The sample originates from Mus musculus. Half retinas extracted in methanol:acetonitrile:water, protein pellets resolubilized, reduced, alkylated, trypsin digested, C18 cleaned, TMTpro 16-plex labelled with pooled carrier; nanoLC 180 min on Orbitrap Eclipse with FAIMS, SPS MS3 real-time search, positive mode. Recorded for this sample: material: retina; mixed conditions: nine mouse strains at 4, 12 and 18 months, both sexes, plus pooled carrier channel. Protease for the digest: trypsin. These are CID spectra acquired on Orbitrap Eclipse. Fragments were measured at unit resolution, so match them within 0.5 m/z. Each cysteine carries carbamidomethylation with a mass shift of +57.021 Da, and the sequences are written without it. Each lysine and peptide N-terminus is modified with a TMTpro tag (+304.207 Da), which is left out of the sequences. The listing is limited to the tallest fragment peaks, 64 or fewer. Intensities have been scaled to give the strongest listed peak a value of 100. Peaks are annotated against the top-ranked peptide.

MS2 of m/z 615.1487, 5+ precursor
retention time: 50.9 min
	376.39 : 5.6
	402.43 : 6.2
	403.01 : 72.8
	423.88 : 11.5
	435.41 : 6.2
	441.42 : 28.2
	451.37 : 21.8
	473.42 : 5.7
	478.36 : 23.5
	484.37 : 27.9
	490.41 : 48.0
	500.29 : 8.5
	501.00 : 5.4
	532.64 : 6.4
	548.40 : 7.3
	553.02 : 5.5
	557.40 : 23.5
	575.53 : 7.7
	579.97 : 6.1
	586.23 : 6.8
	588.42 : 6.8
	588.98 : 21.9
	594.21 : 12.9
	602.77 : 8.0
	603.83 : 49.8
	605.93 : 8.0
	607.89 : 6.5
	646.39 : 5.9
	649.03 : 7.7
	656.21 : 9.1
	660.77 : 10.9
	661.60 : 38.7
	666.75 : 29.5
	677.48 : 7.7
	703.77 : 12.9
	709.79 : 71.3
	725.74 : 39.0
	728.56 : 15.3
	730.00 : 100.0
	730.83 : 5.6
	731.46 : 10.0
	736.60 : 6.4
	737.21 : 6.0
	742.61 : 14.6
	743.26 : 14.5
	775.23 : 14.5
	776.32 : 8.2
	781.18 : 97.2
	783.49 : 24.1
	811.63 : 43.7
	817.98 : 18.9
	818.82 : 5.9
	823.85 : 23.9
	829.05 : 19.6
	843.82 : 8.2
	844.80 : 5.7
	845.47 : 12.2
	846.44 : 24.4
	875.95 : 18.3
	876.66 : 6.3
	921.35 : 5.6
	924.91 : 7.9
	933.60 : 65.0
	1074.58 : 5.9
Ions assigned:
- 781.18: y_12+++
- 709.79: y_10+++
- 933.60: b_11++
- 490.41: b_2
- 811.63: b_9++
- 661.60: y_6++
- 846.44: b_5
- 783.49: y_8++
- 451.37: y_1
- 829.05: b_14+++
- 875.95: b_10++
- 731.46: b_4
- 588.42: y_2
- 1074.58: b_7
- 376.39: b_1
Hits:
1. ANIQDVEKDEDGKEHK - 99%
PTMs: only the fixed ones; Mass error: +1.0 ppm; Cleavages seen: 12 of 15; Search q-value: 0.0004; Protein match: High mobility group nucleosome-binding domain-containing protein 5 (Hmgn5, Q9JL35); Taxon: Mus musculus